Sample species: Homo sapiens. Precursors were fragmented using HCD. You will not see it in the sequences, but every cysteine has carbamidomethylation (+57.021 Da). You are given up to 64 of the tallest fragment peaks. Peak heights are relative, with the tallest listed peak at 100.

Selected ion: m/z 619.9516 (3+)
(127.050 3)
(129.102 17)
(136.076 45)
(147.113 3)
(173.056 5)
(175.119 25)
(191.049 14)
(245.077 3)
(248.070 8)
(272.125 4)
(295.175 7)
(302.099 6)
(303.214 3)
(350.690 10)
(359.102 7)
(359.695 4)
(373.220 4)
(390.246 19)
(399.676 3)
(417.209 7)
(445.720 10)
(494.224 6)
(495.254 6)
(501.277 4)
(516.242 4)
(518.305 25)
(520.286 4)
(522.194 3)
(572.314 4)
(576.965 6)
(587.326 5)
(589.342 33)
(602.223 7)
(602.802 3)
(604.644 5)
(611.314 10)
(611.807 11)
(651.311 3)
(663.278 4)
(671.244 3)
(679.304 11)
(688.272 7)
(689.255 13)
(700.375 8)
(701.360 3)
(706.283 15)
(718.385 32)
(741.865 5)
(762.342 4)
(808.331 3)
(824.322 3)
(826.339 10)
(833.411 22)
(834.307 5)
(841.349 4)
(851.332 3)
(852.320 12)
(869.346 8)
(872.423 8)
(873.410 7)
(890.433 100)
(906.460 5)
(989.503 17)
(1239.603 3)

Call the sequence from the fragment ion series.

At charge 3+, a precursor m/z of 619.9516 gives a neutral mass of 1856.833 Da.

y series, reading in from the C-terminus, initial value water plus a proton (19.018):
y1 175.119: +156.101 = R
y2 303.214: +128.095 = K
y3 390.246: +87.032 = S
y4 518.305: +128.059 = Q
y5 589.342: +71.037 = A
y6 718.385: +129.043 = E
y7 833.411: +115.026 = D
y8 890.433: +57.022 = G
y9 989.503: +99.070 = V
y11 1239.603: +250.100 = a gap (could be S + Y, in either order)
Delta (MH+ - last y): 618.24 = an unassigned stretch

We read the b series from the N-terminus, starting from a proton (1.007):
b1 191.049: +190.042 = M(+15.99) with the terminal +43.01
b2 248.070: +57.021 = G
b? 706.283: +458.213 = an unassigned stretch
b? 869.346: +163.063 = Y

From b 248.070, y 1239.603 and the neutral mass: 371.17 = an unassigned stretch
From b 706.283, y 1239.603 and the neutral mass: 87.04 = S

From these steps alone: [+43.0058]-M[+15.9949]G<371.17>SYVGDEAQSKR.

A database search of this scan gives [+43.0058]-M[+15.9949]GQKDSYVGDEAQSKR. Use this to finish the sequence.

371.17 Da is QKD, whose residues add up to 371.180.
The whole peptide comes to 1856.832 Da, against 1856.833 measured.

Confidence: secure, 99%
Ions assigned: immonium Y 136.076, internal GD 173.056, y1 175.119, b1 191.049, internal DE 245.077, b2 248.070, internal VGD 272.125, y5²⁺ 295.175, internal GDE 302.099, y2 303.214, y6-H2O²⁺ 350.690, b3-NH3 359.102, y6²⁺ 359.695, y3-NH3 373.220, y3 390.246, y7²⁺ 417.209, y8²⁺ 445.720, internal KDSY 494.224, y9²⁺ 495.254, y4-NH3 501.277, y4 518.305, y5-NH3 572.314, y5 589.342, b5-NH3 602.223, b6-H2O 688.272, b6-NH3 689.255, y6-H2O 700.375, y6-NH3 701.360, b6 706.283, y6 718.385, y13²⁺ 741.865, y7 833.411, a7 841.349, b7-H2O 851.332, b7-NH3 852.320, b7 869.346, y8-H2O 872.423, y8-NH3 873.410, y8 890.433, y9 989.503, y11 1239.603